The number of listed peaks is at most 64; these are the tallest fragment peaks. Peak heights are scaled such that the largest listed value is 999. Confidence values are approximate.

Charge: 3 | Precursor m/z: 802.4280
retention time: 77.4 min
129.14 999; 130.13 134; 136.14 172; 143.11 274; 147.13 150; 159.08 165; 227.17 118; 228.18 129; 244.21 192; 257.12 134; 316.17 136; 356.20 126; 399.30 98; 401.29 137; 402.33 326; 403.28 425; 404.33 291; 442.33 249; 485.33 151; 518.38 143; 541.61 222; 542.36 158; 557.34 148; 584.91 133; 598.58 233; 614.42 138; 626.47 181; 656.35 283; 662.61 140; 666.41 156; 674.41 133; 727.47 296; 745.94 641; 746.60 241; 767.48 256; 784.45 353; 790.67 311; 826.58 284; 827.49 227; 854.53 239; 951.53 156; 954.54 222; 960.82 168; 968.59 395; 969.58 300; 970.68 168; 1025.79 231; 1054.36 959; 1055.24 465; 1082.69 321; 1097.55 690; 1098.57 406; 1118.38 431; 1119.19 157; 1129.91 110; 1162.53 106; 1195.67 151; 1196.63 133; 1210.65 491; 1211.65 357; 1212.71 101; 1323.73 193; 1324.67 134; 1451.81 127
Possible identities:
1. GIKGEEIVQQLIENSTTFRDK	high, 99%
Monoisotopic mass: 2404.2598 Da | Precursor error: +1.0 ppm | Matched intensity: 65% | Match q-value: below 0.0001 | Protein's organism: Homo sapiens | Precursor neutral mass: 2404.262 Da | Order not fixed by the main ion series: G1-I2, T17-D20
Identified fragments:
129.14 999 = y(1)-H2O; 130.13 134 = none; 136.14 172 = none; 143.11 274 = a(2); 147.13 150 = y(1); 159.08 165 = none; 227.17 118 = none; 228.18 129 = none; 244.21 192 = y(2)-H2O; 257.12 134 = none; 316.17 136 = none; 356.20 126 = b(4); 399.30 98 = none; 401.29 137 = y(3)-NH3; 402.33 326 = none; 403.28 425 = none; 404.33 291 = none; 442.33 249 = y(11)+++; 485.33 151 = b(5); 518.38 143 = none; 541.61 222 = none; 542.36 158 = none; 557.34 148 = none; 584.91 133 = none; 598.58 233 = b(11)++; 614.42 138 = b(6); 626.47 181 = none; 656.35 283 = none; 662.61 140 = y(11)++; 666.41 156 = y(5); 674.41 133 = none; 727.47 296 = b(7); 745.94 641 = y(19)+++; 746.60 241 = none; 767.48 256 = y(6); 784.45 353 = none; 790.67 311 = y(13)++; 826.58 284 = b(8); 827.49 227 = none; 854.53 239 = y(7); 951.53 156 = y(8)-NH3; 954.54 222 = b(9); 960.82 168 = none; 968.59 395 = y(8); 969.58 300 = y(8) M+1; 970.68 168 = none; 1025.79 231 = y(17)++; 1054.36 959 = y(18)++; 1055.24 465 = none; 1082.69 321 = b(10); 1097.55 690 = y(9); 1098.57 406 = y(9) M+1; 1118.38 431 = y(19)++; 1119.19 157 = none; 1129.91 110 = none; 1162.53 106 = none; 1195.67 151 = b(11); 1196.63 133 = b(11) M+1; 1210.65 491 = y(10); 1211.65 357 = y(10) M+1; 1212.71 101 = none; 1323.73 193 = y(11); 1324.67 134 = y(11) M+1; 1451.81 127 = y(12)

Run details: Taxon: Homo sapiens. Sample details: strain: HEK293T; material: cells; extract: GFP-Trap immunoprecipitate, on-bead tryptic digest. enzyme=trypsin. Recorded with HCD fragmentation (instrument: Orbitrap Fusion). Fragment m/z values are accurate only to about 0.5.